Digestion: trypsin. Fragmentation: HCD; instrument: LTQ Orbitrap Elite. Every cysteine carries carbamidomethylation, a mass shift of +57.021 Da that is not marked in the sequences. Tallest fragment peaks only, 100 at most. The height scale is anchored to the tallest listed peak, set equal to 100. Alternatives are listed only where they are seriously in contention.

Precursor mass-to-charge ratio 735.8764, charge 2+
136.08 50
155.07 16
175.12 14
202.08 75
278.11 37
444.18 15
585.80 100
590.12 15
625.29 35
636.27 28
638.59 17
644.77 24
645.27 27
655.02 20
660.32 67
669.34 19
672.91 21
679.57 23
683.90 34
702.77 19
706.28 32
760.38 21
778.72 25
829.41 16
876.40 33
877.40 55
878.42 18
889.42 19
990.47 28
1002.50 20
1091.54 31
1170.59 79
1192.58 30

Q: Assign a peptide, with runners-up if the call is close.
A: SNVPALEACPQ[Deamidated]KR, strong

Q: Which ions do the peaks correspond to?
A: 175.12 y1; 760.38 y6; 889.42 y7; 1002.50 y8; 1170.59 y10; 585.80 y10²⁺; 202.08 b2

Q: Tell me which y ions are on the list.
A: y1, y6, y7, y8 and y10.

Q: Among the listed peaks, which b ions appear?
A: b2.